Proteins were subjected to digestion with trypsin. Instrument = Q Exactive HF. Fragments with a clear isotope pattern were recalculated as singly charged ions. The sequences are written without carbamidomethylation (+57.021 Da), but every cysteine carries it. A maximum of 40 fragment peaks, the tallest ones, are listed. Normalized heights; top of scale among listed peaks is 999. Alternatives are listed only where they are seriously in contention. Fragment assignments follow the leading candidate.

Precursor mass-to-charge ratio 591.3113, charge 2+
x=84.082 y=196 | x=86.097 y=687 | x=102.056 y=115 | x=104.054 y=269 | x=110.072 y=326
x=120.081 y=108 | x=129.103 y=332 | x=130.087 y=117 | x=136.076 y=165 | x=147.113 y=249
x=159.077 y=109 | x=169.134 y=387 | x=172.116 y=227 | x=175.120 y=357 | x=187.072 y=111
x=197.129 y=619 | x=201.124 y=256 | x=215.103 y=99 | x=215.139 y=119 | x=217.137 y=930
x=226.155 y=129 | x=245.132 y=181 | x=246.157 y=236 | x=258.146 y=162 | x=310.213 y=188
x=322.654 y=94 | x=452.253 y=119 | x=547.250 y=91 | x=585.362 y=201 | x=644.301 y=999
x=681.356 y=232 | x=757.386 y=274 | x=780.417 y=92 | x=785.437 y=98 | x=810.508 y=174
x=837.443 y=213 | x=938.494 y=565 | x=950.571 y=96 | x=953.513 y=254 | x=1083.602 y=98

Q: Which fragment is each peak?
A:
175.120 → y1 +R
246.157 → y2 +A
547.250 → y5 +GED
644.301 → y6 +P
322.654 → y6 2+
757.386 → y7 +L
953.513 → y9 +PV
102.056 → a1
201.124 → a2
310.213 → PVL internal
86.097 → immonium L/I

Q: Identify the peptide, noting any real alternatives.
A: {"EVPVLPGEDAR": "99%"}

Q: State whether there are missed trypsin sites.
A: No site was missed.

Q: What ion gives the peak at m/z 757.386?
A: Ion y7 is the peak at m/z 757.386: the last 7 residues (LPGEDAR), charge 1+.

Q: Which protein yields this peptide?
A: asparagine synthase (glutamine-hydrolyzing) (asnO2, A0ABY3YU25), residues 442 to 452.

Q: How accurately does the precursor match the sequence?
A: The computed m/z is 591.3117; the error is therefore -0.6 ppm.